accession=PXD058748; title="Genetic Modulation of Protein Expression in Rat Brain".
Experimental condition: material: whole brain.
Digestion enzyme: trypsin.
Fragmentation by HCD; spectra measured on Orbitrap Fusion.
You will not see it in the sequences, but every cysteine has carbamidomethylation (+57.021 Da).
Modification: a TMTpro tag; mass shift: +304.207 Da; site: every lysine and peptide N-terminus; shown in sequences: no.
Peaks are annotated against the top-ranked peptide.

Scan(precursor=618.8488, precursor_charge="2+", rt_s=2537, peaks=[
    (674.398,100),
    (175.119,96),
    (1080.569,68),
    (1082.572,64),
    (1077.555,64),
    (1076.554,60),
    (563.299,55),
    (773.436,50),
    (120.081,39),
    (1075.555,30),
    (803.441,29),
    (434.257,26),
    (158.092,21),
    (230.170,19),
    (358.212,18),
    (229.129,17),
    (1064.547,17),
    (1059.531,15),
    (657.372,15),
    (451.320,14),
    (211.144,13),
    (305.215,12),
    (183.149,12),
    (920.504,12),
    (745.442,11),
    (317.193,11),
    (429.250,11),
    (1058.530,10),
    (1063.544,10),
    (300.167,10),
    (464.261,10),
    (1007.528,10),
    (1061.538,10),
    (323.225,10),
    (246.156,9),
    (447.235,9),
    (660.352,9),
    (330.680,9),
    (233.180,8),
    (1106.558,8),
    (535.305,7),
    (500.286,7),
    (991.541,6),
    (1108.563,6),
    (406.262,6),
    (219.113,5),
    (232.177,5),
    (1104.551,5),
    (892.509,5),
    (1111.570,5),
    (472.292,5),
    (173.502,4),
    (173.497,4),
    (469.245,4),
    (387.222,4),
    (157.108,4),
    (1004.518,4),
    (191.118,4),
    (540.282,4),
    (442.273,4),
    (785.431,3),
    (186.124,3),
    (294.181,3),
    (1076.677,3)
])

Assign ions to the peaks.
674.398 y6, 175.119 y1, 563.299 b2, 773.436 b4, 120.081 imm(F), 803.441 y7, 434.257 b1, 158.092 y1-17, 358.212 int PLF, 229.129 y2-17, 657.372 y6-17, 211.144 int PL, 305.215 tag ion, 183.149 int PL-28, 920.504 b5, 745.442 a4, 317.193 y3, 429.250 int PLFA, 300.167 y3-17, 464.261 y4, 246.156 y2, 447.235 y4-17, 660.352 b3, 535.305 a2, 500.286 int PLFAA, 991.541 b6, 406.262 a1, 219.113 int FA, 892.509 a5, 157.108 y1-18, 191.118 int FA-28, 785.431 y7-18

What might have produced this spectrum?
EEPLFAAR
Conf.: 99%
Next best: none in contention

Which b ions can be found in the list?
b1, b2, b3, b4, b5 and b6.

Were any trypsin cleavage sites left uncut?
There are none.

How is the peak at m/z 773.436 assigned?
The annotation at m/z 773.436 is b4, which stands for the first 4 residues (EEPL), charge 1+.

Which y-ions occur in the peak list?
y1, y2, y3, y4, y6 and y7.